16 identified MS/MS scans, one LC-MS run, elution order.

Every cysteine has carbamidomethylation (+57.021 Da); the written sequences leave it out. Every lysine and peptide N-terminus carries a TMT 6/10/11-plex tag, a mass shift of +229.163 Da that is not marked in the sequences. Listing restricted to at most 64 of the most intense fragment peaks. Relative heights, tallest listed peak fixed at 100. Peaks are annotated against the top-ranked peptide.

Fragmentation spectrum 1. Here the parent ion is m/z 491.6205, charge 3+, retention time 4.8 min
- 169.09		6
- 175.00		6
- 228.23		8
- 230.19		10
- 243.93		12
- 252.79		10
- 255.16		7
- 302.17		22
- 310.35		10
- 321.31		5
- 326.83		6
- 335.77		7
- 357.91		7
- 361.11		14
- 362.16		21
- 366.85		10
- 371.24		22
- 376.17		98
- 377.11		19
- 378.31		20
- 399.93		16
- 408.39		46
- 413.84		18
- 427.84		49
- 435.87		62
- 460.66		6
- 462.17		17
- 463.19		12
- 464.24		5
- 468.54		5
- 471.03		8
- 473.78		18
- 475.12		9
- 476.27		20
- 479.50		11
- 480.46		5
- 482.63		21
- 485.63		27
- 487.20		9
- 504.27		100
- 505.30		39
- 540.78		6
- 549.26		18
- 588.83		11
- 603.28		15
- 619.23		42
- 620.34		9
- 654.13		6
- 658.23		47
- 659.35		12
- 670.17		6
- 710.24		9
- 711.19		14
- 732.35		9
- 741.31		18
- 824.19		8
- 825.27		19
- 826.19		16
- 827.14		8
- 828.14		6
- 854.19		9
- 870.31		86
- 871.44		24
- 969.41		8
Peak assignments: y1 = 376.17; y2 = 504.27; y2^2 = 252.79; y3 = 603.28; y3^2 = 302.17; y4 = 732.35; y4^2 = 366.85; b4 = 670.17; b4^2 = 335.77; b5 = 741.31; b5^2 = 371.24; b6 = 870.31; b6^2 = 435.87; b7 = 969.41; b8^2 = 549.26; y2-17 = 487.20; b4-18^2 = 326.83; b5-18^2 = 362.16; b7-18^2 = 476.27; y1 isotope = 377.11; y2 isotope = 505.30; b6 isotope = 871.44
Putative peptide: PQNTAEVQK
Chance of being right: 0.85
Could also be: VNSQPVNEK (prob. 0.10)
More than one peptide fits the precursor and some of the fragments.
Mods: only the fixed ones; Precursor mass error: -0.2 ppm; Bonds covered: 5 of 8

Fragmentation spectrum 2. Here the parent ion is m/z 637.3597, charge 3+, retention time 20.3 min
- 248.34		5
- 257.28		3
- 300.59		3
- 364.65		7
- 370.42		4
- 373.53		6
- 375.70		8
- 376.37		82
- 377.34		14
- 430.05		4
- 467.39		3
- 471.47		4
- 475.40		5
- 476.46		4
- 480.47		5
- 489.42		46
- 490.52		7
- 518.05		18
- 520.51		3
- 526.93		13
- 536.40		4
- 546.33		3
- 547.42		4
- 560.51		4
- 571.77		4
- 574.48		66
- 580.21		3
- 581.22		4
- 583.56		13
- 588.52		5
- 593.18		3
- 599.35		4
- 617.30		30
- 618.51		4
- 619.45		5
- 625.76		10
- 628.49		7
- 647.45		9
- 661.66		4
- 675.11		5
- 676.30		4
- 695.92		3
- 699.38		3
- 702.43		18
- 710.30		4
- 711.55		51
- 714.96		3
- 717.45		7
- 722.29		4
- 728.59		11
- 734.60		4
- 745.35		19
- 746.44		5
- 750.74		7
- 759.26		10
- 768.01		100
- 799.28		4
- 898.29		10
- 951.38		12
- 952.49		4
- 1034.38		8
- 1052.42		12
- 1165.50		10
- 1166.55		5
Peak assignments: y2 = 489.42; y3 = 617.30; y4 = 745.35; y6^2 = 480.47; y8^2 = 580.21; b7 = 951.38; b8 = 1052.42; b8^2 = 526.93; b9 = 1165.50; b9^2 = 583.56; b10^2 = 647.45; b11^2 = 711.55; b12^2 = 768.01; y3-18 = 599.35; b8-18 = 1034.38; b9-18^2 = 574.48; b11-18^2 = 702.43; y1 or b5^2 = 376.37; y2 isotope = 490.52; y4 isotope = 746.44; b7 isotope = 952.49; b9 isotope = 1166.55
Putative peptide: YGEGDSLTLQQLK
Chance of being right: 0.99
Could also be: none close
Mods: only the fixed ones; Precursor mass error: +0.5 ppm; Bonds covered: 7 of 12; From protein: Metal cation symporter ZIP14 (SLC39A14, Q15043)

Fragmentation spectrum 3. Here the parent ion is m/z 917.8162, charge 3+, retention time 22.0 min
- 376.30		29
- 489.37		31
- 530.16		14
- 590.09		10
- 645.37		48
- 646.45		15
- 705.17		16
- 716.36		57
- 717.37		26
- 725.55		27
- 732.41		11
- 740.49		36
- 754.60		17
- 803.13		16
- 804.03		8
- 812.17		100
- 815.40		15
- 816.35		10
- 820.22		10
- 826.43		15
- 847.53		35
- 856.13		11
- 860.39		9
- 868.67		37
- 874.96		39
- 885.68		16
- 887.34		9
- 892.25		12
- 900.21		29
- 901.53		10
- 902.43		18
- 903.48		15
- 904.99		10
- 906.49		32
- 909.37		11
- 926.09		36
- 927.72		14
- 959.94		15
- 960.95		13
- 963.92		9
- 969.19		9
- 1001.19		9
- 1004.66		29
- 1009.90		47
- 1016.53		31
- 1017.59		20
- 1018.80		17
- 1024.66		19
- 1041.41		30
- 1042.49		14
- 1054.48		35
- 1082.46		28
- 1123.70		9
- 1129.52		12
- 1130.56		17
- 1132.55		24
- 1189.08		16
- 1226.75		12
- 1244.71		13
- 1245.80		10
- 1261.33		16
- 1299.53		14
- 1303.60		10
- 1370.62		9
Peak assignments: y1 = 376.30; y2 = 489.37; y4 = 645.37; y5 = 716.36; y6 = 815.40; y7 = 902.43; y8 = 1016.53; y9 = 1129.52; y10 = 1244.71; y14^2 = 856.13; b3 = 530.16; b5 = 740.49; b8 = 1041.41; b11 = 1370.62; b12^2 = 754.60; b13^2 = 812.17; b14^2 = 868.67; b16^2 = 969.19; b19^2 = 1082.46; b7-17 = 909.37; b16-18^2 = 959.94; y4 isotope = 646.45; y5 isotope = 717.37; y6 isotope = 816.35; y8 isotope = 1017.59; b8 isotope = 1042.49; y10 isotope = 1245.80
Putative peptide: GENPLADDQSNHDINSVAGVLK
Chance of being right: 0.99
Could also be: none close
Mods: only the fixed ones; Precursor mass error: +1.0 ppm; Bonds covered: 14 of 21; From protein: SLIT-ROBO Rho GTPase-activating protein 1 (SRGAP1, Q7Z6B7)

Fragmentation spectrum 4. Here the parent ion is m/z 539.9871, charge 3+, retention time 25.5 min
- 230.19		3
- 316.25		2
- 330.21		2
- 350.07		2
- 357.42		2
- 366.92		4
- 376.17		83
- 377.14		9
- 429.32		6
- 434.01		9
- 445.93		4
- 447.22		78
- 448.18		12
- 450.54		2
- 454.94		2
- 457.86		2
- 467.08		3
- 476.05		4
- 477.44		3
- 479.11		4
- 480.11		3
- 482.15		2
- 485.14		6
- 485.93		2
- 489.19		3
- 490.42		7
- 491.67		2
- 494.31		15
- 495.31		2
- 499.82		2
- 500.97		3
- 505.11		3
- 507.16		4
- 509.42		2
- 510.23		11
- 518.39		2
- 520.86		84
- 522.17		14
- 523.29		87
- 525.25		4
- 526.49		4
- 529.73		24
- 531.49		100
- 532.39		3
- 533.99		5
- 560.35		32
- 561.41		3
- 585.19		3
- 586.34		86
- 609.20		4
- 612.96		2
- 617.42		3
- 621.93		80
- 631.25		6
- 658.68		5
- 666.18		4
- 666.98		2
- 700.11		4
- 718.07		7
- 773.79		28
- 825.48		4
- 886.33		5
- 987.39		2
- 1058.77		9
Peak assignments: y1 = 376.17; y2 = 447.22; y3 = 560.35; y4 = 631.25; y5^2 = 366.92; b6 = 886.33; b7 = 987.39; b7^2 = 494.31; b8 = 1058.77; b8^2 = 529.73; b9^2 = 586.34; b10^2 = 621.93; b8-18^2 = 520.86; y1 isotope = 377.14; y2 isotope = 448.18; y3 isotope = 561.41
Putative peptide: AIDEDLTALAK
Chance of being right: 0.99
Could also be: none close
Mods: only the fixed ones; Precursor mass error: +0.2 ppm; Bonds covered: 5 of 10; From protein: TRAF2 and NCK-interacting protein kinase (TNIK, Q9UKE5)

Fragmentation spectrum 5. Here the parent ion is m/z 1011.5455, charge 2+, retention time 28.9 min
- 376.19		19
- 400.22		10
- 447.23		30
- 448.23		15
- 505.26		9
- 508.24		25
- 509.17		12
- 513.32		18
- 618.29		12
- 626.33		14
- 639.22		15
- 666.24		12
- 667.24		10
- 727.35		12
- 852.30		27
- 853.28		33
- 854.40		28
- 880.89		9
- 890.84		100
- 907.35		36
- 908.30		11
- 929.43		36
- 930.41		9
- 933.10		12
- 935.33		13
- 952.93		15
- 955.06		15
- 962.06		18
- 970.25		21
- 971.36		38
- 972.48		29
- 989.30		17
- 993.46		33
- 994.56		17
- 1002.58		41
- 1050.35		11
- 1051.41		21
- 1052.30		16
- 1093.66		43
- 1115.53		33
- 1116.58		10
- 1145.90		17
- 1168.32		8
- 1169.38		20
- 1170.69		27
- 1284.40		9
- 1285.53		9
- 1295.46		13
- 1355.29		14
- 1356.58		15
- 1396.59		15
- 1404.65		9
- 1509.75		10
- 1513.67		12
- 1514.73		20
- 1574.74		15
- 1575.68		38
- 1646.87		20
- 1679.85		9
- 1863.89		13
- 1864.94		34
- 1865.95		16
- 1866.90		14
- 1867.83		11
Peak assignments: y1 = 376.19; y2 = 505.26; y3 = 618.29; y5 = 907.35; y7 = 1093.66; y9 = 1295.46; y10 = 1396.59; y11 = 1509.75; y13 = 1679.85; b2 = 400.22; b3 = 513.32; b4 = 626.33; b5 = 727.35; b7 = 929.43; b9 = 1115.53; b11 = 1404.65; b13 = 1646.87; prec-18^2 = 1002.58; y5 isotope = 908.30; b7 isotope = 930.41; b9 isotope = 1116.58
Putative peptide: LGLLTSDADCEIEK
Chance of being right: 0.99
Could also be: none close
Mods: only the fixed ones; Precursor mass error: +0.4 ppm; Bonds covered: 10 of 13; From protein: Alpha-catulin (CTNNAL1, Q9UBT7)

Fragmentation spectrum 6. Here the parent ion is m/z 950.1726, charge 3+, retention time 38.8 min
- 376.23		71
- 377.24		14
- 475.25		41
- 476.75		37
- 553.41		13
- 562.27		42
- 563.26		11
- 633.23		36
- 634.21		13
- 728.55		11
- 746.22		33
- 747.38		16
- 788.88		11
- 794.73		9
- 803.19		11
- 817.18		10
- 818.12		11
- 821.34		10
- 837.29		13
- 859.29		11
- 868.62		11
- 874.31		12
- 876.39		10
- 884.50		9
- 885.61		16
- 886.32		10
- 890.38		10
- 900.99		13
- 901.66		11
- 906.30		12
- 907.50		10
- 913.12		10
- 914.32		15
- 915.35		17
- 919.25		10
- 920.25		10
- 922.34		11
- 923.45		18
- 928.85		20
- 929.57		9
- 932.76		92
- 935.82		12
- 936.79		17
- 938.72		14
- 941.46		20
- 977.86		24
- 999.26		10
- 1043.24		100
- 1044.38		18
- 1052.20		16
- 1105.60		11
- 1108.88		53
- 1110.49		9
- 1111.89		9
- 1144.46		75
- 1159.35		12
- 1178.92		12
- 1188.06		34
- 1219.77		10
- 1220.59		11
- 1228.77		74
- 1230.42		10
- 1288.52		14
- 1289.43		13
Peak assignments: y1 = 376.23; y2 = 475.25; y3 = 562.27; y4 = 633.23; y5 = 746.22; y20^2 = 1110.49; b7 = 874.31; b11 = 1288.52; b15^2 = 859.29; b19^2 = 1052.20; b20^2 = 1108.88; b21^2 = 1144.46; b22^2 = 1188.06; b17-18^2 = 935.82; b19-18^2 = 1043.24; y1 isotope = 377.24; y3 isotope = 563.26; y4 isotope = 634.21; y5 isotope = 747.38; b11 isotope = 1289.43
Putative peptide: QEAASTGPGMEPETTATTILASVK
Chance of being right: 0.90
Could also be: none close
Mods: only the fixed ones; Precursor mass error: +0.6 ppm; Bonds covered: 9 of 23; From protein: Plakophilin-4 (PKP4, Q99569)

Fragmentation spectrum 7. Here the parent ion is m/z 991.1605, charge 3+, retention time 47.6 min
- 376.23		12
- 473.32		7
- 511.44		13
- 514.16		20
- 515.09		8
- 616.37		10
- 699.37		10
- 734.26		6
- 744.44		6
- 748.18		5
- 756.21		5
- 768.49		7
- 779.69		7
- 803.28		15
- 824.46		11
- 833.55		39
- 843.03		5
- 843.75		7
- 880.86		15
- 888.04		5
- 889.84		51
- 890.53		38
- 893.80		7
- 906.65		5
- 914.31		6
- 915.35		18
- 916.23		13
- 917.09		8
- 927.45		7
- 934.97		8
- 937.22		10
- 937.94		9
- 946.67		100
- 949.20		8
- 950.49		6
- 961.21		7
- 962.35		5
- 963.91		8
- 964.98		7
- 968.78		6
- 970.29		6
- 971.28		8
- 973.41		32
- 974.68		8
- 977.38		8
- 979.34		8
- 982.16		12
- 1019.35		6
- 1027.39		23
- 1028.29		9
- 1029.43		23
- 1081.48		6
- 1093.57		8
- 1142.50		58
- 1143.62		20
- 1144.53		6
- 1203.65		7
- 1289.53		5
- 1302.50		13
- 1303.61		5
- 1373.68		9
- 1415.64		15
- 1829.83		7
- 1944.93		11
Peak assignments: y5 = 616.37; y9 = 1027.39; y9^2 = 514.16; y10 = 1142.50; y11 = 1302.50; y12 = 1415.64; b7 = 1029.43; b15 = 1944.93; b15^2 = 973.41; y12-18^2 = 699.37; y23-18^3 = 889.84; b3-18 = 511.44; y16^2 or b14^2 = 915.35; y9 isotope = 1028.29; y10 isotope = 1143.62; y11 isotope = 1303.61
Putative peptide: GIEEEEILPGFILCDPSNLCHSGR
Chance of being right: 0.90
Could also be: none close
Mods: only the fixed ones; Precursor mass error: +6.0 ppm; Bonds covered: 6 of 23; From protein: Eukaryotic peptide chain release factor GTP-binding subunit ERF3B (GSPT2, Q8IYD1)

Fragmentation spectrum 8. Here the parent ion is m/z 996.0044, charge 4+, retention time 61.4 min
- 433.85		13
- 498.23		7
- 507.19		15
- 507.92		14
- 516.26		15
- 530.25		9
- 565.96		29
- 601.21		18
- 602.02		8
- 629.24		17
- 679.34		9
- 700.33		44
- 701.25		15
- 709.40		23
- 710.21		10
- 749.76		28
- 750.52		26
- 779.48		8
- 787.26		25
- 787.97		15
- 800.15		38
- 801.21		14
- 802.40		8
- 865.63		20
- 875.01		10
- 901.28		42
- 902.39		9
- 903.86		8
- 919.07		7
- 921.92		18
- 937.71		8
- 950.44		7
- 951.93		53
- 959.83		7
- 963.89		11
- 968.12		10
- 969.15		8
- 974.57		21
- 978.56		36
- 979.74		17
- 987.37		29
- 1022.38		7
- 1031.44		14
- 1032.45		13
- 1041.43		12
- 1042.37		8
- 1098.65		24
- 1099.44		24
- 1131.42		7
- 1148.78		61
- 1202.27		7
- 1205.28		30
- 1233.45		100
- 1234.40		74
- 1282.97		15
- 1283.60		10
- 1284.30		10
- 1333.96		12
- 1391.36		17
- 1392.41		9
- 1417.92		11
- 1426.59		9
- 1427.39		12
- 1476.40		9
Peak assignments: y4 = 498.23; y18^2 = 1041.43; y19^2 = 1098.65; y22^2 = 1233.45; y23^2 = 1282.97; y26^2 = 1426.59; b3 = 530.25; b4 = 629.24; b5 = 700.33; b8 = 1031.44; b5 isotope = 701.25
Putative peptide: GENVATTEVADTVGLVDFVQEVNVYGVHVPDHEGR
Chance of being right: 0.90
Could also be: none close
Mods: only the fixed ones; Precursor mass error: +3.3 ppm; Bonds covered: 10 of 34; From protein: Long-chain fatty acid transport protein 2 (SLC27A2, O14975)

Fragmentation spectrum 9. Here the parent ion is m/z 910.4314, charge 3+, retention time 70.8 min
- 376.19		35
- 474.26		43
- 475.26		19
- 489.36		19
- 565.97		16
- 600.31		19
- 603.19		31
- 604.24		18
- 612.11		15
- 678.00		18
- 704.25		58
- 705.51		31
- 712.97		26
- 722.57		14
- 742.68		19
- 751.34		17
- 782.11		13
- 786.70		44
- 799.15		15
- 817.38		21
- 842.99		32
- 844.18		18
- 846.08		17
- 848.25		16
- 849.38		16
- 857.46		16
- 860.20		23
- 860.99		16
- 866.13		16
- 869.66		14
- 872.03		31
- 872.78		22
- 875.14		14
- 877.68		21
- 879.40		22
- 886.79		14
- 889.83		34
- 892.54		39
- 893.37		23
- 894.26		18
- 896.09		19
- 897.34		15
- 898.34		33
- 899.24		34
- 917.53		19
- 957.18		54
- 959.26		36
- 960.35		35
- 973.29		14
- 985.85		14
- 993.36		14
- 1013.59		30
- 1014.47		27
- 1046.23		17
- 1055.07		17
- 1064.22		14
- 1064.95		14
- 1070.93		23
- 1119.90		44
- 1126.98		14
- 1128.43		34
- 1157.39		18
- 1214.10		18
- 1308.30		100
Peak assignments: y4 = 474.26; y5 = 603.19; y6 = 704.25; y7 = 817.38; b10^2 = 712.97; b11^2 = 786.70; b12^2 = 842.99; b14^2 = 957.18; b15^2 = 1013.59; b16^2 = 1064.22; b17^2 = 1128.43; b18^2 = 1157.39; b16-18^2 = 1055.07; b13-18^2 or y8-18 = 898.34
Putative peptide: NPEGDENYM[Oxidation]EFLEVLTEGLER
Chance of being right: 0.90
Could also be: none close
Mods: oxidation on M9; Precursor mass error: -0.6 ppm; Bonds covered: 8 of 20; From protein: Solute carrier family 12 member 6 (SLC12A6, Q9UHW9)

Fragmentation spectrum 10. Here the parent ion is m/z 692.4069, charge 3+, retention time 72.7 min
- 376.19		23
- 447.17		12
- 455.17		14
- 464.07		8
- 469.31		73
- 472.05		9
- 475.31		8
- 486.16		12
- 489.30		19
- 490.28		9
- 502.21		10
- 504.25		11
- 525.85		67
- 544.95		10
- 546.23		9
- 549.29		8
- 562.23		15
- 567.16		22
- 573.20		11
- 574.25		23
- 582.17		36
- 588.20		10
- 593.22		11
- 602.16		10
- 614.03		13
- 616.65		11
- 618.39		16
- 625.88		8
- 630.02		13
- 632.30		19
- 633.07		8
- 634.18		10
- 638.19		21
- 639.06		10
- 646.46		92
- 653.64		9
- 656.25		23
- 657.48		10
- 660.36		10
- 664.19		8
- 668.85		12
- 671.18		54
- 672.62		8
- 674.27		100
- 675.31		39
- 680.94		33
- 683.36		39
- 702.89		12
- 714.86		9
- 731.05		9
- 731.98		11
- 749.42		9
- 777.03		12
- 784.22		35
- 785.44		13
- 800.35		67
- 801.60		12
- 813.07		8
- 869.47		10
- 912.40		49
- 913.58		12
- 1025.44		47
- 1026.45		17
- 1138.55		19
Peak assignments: y5 = 671.18; y6 = 784.22; y7 = 912.40; y8 = 1025.44; y9 = 1138.55; y10^2 = 638.19; b3 = 574.25; b5 = 800.35; b6^2 = 469.31; b7^2 = 525.85; b8^2 = 582.17; b9^2 = 646.46; b10^2 = 702.89; b12^2 = 813.07; b13^2 = 869.47; a3 = 546.23; y7 isotope = 913.58; y8 isotope = 1026.45
Putative peptide: CLALLHLLQLGYLYR
Chance of being right: 0.99
Could also be: none close
Mods: only the fixed ones; Precursor mass error: +1.2 ppm; Bonds covered: 9 of 14; From protein: XK-related protein 8 (XKR8, Q9H6D3)

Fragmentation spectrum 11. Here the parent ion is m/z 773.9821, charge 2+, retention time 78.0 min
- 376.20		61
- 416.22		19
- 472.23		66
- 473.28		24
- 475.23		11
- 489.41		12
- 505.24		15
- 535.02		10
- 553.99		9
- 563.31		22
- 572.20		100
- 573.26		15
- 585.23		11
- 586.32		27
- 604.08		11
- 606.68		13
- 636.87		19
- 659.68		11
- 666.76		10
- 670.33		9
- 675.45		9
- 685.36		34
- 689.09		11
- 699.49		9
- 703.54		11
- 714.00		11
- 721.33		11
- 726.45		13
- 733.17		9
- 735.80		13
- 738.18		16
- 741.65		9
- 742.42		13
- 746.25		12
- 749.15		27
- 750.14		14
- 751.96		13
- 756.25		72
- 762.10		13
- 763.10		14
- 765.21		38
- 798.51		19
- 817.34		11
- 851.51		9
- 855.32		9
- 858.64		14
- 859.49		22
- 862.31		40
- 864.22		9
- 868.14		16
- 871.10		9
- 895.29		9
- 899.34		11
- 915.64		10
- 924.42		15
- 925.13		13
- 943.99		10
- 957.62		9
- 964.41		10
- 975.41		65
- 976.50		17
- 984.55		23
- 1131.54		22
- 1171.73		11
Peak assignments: y1 = 376.20; y2 = 475.23; y3 = 572.20; y4 = 685.36; y5 = 798.51; y6 = 984.55; y7 = 1131.54; b1 = 416.22; b2 = 563.31; b3 = 749.15; b4 = 862.31; b5 = 975.41; b7 = 1171.73; a3 = 721.33; prec-18^2 = 765.21; y3 isotope = 573.26; b3 isotope = 750.14; b5 isotope = 976.50
Putative peptide: WFWLLPVK
Chance of being right: 0.99
Could also be: none close
Mods: only the fixed ones; Precursor mass error: +1.2 ppm; Bonds covered: 7 of 7; From protein: HEAT repeat-containing protein 1 (HEATR1, Q9H583)

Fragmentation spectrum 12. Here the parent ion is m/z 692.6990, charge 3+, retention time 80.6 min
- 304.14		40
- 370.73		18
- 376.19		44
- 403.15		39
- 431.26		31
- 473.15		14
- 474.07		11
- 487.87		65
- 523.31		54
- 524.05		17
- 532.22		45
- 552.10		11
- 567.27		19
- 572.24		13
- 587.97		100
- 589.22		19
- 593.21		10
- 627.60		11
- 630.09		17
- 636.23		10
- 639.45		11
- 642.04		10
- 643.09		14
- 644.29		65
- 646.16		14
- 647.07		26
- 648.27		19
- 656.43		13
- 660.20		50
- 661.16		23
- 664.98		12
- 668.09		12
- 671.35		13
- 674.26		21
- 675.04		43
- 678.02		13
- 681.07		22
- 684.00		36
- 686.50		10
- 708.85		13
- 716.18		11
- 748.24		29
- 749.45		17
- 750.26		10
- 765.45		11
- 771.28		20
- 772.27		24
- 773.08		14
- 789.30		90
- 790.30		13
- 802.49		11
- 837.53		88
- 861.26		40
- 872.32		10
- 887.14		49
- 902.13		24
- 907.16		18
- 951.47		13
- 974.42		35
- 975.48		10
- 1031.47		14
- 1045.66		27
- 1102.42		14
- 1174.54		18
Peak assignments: y2 = 304.14; y3 = 403.15; y4 = 532.22; y5 = 660.20; y6 = 789.30; y8 = 1031.47; y9 = 1102.42; y11^2 = 664.98; b4 = 748.24; b5 = 861.26; b6 = 974.42; b6^2 = 487.87; b7^2 = 523.31; b8 = 1174.54; b8^2 = 587.97; b9^2 = 644.29; b10^2 = 708.85; b12^2 = 837.53; b13^2 = 887.14; b14^2 = 951.47; y6-18 = 771.28; y6-17 = 772.27; y5 isotope = 661.16; y6 isotope = 790.30; b6 isotope = 975.48
Putative peptide: DFQQLLAELEQEVER
Chance of being right: 0.99
Could also be: none close
Mods: only the fixed ones; Precursor mass error: +0.7 ppm; Bonds covered: 11 of 14; From protein: 2-oxoglutarate and iron-dependent oxygenase domain-containing protein 2 (OGFOD2, Q6N063)

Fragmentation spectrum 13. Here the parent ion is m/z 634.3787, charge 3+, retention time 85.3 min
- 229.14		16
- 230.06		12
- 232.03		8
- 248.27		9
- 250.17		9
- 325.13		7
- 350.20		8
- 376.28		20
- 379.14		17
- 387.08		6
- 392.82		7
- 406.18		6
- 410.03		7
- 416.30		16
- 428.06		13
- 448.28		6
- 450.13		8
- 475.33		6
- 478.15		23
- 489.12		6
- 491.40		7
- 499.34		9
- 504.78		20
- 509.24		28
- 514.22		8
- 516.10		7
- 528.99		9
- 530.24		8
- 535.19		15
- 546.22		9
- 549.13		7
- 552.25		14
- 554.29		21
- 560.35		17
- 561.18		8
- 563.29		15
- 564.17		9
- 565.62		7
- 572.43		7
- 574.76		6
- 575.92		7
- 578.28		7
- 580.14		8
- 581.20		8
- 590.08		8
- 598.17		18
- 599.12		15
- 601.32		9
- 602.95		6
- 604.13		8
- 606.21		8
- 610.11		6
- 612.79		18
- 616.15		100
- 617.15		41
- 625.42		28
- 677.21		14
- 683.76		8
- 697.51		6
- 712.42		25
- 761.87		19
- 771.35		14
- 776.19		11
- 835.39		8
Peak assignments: y2 = 232.03; y3 = 379.14; y4 = 478.15; y5 = 549.13; y6 = 677.21; y7 = 776.19; y11^2 = 565.62; b2 = 448.28; b5 = 771.35; b9^2 = 563.29; b10^2 = 612.79; b12^2 = 712.42; b13^2 = 761.87; b14^2 = 835.39; b8-18^2 = 504.78; b9-18^2 = 554.29
Putative peptide: AFIPLPSAVVQAVFGR
Chance of being right: 0.90
Could also be: none close
Mods: only the fixed ones; Precursor mass error: +0.3 ppm; Bonds covered: 8 of 15; From protein: Epimerase family protein SDR39U1 (SDR39U1, Q9NRG7)

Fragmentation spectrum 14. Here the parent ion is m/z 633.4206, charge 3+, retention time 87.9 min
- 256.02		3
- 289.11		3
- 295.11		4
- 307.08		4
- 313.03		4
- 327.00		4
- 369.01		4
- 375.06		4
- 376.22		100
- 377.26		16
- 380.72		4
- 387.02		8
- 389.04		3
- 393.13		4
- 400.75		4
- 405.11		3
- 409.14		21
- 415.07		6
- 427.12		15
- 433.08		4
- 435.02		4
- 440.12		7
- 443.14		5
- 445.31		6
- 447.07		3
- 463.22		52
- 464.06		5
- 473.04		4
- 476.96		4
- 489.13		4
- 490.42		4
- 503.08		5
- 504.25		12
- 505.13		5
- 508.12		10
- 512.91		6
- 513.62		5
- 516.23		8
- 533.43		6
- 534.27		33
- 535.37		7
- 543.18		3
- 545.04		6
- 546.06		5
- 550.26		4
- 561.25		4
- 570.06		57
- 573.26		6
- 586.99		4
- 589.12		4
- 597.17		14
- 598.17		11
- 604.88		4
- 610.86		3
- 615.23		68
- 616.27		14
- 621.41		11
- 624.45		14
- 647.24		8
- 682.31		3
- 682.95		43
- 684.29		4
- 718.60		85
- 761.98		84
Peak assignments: y1 = 376.22; y2 = 463.22; y3 = 534.27; y4 = 647.24; b9^2 = 570.06; b11^2 = 682.95; b12^2 = 718.60; b13^2 = 761.98; y3-18 = 516.23; b8-18^2 = 504.25; y1 isotope = 377.26; y2 isotope = 464.06; y3 isotope = 535.37
Putative peptide: LQLVGITALLLASK
Chance of being right: 0.90
Could also be: none close
Mods: only the fixed ones; Precursor mass error: +1.0 ppm; Bonds covered: 5 of 13; From protein: G2/mitotic-specific cyclin-B2 (CCNB2, O95067)

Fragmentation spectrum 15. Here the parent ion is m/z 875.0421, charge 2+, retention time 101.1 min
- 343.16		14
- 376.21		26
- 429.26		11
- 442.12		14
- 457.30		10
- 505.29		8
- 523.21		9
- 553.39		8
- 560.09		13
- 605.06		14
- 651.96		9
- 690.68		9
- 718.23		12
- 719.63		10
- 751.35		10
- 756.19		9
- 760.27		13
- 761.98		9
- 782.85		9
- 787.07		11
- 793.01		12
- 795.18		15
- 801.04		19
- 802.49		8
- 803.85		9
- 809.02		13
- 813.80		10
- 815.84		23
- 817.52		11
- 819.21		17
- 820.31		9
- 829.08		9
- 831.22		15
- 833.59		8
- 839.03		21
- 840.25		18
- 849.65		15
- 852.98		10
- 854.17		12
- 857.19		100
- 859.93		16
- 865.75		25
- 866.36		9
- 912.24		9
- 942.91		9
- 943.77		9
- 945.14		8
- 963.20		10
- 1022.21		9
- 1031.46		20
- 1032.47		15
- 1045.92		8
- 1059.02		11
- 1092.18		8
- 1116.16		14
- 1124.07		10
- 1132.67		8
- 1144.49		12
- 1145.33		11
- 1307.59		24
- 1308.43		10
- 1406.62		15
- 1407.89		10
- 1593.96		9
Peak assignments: y9 = 1031.46; y10 = 1144.49; y11 = 1307.59; y12 = 1406.62; b1 = 343.16; b2 = 442.12; b4 = 718.23; b5 = 819.21; b8 = 1132.67; prec-18^2 = 865.75; b5 isotope = 820.31; y9 isotope = 1032.47; y10 isotope = 1145.33; y11 isotope = 1308.43
Putative peptide: LVYLTSILEVLTR
Chance of being right: 0.98
Could also be: none close
Mods: only the fixed ones; Precursor mass error: +2.6 ppm; Bonds covered: 6 of 12; From protein: Plexin-C1 (PLXNC1, O60486)

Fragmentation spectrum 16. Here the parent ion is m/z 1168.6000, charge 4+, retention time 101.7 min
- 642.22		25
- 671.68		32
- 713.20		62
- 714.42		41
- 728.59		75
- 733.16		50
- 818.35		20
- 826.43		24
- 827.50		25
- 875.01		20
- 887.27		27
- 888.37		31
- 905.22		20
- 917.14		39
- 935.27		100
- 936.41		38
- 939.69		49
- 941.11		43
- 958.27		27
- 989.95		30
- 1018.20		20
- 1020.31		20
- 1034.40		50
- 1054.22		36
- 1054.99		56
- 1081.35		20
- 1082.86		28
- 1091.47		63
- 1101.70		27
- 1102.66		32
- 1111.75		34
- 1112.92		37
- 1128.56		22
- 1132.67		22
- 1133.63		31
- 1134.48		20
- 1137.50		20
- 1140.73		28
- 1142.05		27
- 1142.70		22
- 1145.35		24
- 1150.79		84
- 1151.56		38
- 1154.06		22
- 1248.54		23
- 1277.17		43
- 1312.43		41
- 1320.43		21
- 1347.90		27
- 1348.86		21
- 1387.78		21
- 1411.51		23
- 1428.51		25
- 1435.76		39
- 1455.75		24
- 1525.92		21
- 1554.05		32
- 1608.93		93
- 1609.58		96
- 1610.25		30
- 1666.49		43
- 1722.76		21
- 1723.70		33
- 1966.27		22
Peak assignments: y5 = 642.22; y6 = 713.20; y7 = 826.43; y8 = 939.69; y10 = 1133.63; y11 = 1248.54; y15 = 1722.76; y29^2 = 1608.93; b4 = 733.16; b6 = 935.27; b7 = 1034.40; b8 = 1091.47; b10^2 = 671.68; b11 = 1455.75; b11^2 = 728.59; b13^2 = 827.50; b16^2 = 989.95; b17^2 = 1054.99; b24^2 = 1411.51; b34^3 = 1320.43; y25-18^2 = 1387.78; b6 isotope = 936.41; y10 isotope = 1134.48
Putative peptide: EVCDSDVGHNLPTILVEITATVLDQEDDDDGHLLALQIIR
Chance of being right: 0.90
Could also be: none close
Mods: only the fixed ones; Precursor mass error: +2.6 ppm; Bonds covered: 17 of 39; From protein: E3 ubiquitin-protein ligase HECTD1 (HECTD1, Q9ULT8)

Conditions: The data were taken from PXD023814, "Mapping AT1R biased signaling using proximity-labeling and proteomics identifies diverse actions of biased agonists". The sample was obtained from Homo sapiens. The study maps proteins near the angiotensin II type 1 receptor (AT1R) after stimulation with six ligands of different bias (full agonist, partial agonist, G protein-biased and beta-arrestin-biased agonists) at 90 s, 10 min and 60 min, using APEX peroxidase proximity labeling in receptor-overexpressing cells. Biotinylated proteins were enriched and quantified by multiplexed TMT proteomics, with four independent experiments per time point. Sample conditions: material: cells (streptavidin-enriched proximity-labeled proteins); genotype: doxycycline-inducible AT1R-APEX overexpression; extract: biotin-streptavidin enrichment; method: TMT multiplexed labeling, Orbitrap. The digestion used trypsin. Method used for fragmentation: CID. The fragment scans are low resolution (about ±0.5 m/z).